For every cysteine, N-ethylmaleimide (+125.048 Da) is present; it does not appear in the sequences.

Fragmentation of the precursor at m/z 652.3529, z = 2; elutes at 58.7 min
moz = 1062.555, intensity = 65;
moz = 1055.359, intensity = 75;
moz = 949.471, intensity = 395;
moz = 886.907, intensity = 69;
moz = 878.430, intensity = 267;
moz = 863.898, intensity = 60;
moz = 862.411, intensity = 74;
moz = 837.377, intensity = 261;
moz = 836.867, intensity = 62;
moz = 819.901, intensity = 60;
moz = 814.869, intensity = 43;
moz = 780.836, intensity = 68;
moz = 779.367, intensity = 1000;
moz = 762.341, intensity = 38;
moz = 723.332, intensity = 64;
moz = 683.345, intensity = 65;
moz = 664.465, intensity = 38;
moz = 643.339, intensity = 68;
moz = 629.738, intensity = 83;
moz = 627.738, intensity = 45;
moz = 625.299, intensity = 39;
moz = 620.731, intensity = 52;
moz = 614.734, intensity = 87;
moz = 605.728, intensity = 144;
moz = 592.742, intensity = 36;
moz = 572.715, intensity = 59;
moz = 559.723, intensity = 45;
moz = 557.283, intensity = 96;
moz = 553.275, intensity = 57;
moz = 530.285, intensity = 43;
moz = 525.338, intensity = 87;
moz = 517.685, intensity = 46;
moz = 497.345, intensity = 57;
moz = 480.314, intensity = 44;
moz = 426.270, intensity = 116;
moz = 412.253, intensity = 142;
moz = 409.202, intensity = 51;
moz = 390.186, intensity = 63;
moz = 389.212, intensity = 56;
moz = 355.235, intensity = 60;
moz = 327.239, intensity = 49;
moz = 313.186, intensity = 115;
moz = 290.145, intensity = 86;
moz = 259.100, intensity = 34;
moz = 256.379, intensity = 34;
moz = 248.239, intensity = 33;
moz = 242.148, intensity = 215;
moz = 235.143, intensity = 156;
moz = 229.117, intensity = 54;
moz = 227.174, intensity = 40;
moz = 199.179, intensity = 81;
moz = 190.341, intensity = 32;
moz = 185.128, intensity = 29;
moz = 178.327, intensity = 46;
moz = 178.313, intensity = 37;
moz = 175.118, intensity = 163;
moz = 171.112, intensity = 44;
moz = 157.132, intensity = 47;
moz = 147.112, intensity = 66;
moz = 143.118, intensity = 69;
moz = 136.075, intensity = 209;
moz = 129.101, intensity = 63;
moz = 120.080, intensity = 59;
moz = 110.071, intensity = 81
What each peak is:
y_1 175.12
y_5 553.28
y_7 779.37
y_7(2+) 390.19
y_8 878.43
y_9 949.47
y_10 1062.56
b_2 171.11
b_3 242.15
b_4 355.24
b_5 426.27
b_6 525.34
y_7-NH3 762.34
a_2 143.12
a_4 327.24
a_6 497.35
prec-H2O(2+) 643.34
LA-CO internal 157.13
LA internal 185.13
Y immonium 136.08
Call: GLAIAVPEGTYGR
Est. probability: 0.65
Also possible: GIAIAVPEGTYGR (0.30)
Leucine and isoleucine cannot be told apart here.
Precursor neutral mass: 1302.691 Da

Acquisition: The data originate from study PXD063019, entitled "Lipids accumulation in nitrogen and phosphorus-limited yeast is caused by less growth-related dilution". Organisms in this study: Yarrowia lipolytica and Rhodotorula toruloides. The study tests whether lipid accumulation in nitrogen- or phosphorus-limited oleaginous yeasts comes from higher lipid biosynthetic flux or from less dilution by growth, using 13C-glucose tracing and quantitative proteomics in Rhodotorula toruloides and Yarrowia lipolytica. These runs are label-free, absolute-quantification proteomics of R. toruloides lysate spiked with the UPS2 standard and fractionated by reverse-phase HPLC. Conditions of this sample: strain: IFO0880; material: cells; method: label-free data-dependent acquisition, Orbitrap Fusion Lumos. Proteins were subjected to digestion with trypsin. The technique used to fragment the peptides was HCD.